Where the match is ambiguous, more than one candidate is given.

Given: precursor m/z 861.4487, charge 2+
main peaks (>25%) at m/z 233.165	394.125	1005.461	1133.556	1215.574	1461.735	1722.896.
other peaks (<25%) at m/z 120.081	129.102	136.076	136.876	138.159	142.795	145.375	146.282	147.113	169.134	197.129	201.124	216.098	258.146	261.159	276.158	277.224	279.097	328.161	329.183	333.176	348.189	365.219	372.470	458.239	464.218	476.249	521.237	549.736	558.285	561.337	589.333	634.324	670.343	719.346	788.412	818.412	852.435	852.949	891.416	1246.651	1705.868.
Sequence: FLSQIKNEQLGMGEK (prob. 0.99)
Mods: none | Intensity explained: 59% | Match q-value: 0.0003 | Residues whose order the peaks leave open: F1-L2, E8-Q9
Peak labels:
y10 1133.556
y13 1461.735
a2 233.165
y9 1005.461
b2 261.159
y1-H2O 129.102
y5 521.237
imm F 120.081
y3 333.176
y1 147.113
internal SQ 216.098
b4 476.249
y11 1246.651
y6 634.324
b3 348.189
internal LS 201.124
internal LSQ 329.183
b4-H2O 458.239
y4 464.218
y8 891.416
parent-H2O 2+ 852.435
b5 589.333
a5 561.337
y10-H2O 2+ 558.285
y2-H2O 258.146
y2 276.158

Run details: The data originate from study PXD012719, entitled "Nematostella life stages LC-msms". Biological source: Nematostella vectensis. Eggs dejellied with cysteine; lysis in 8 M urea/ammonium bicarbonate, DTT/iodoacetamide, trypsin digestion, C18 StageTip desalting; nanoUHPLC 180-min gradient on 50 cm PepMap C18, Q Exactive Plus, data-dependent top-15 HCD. Digestion: trypsin. Charge deconvolution was applied to those fragments whose charge was readable.